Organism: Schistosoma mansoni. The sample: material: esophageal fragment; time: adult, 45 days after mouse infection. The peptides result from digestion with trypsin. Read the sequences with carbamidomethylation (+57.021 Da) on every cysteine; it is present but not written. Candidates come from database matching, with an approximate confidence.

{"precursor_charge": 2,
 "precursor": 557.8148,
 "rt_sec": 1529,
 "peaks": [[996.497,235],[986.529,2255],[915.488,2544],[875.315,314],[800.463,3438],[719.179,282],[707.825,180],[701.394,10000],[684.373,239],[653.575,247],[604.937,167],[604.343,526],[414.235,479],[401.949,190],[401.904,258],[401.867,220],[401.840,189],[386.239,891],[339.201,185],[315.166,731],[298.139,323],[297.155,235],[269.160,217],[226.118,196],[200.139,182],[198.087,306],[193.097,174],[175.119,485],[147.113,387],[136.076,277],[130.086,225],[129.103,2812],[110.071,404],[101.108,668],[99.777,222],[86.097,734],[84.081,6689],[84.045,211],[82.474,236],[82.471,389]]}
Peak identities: 175.119 [y1]; 604.343 [y5]; 701.394 [y6]; 800.463 [y7]; 915.488 [y8]; 986.529 [y9]; 200.139 [b2]; 315.166 [b3]; 414.235 [b4]; 684.373 [y6-NH3]; 297.155 [b3-H2O]; 298.139 [b3-NH3]; 101.108 [a1]; 386.239 [a4]; 226.118 [internal PQ]; 339.201 [internal PQL]; 84.045 [immonium Q-NH3]; 84.081 [immonium K-NH3]; 86.097 [immonium L/I]
Peptide call: KADVPQLSTR (0.99)
Modifications: none; Molecular formula: C47H83N15O16; Precursor mass error: +0.7 ppm; Cleavages seen: 6 of 9; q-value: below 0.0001; Species: Schistosoma mansoni; Neutral mass: 1113.615 Da; Order not shown by the fragments: Q6-T9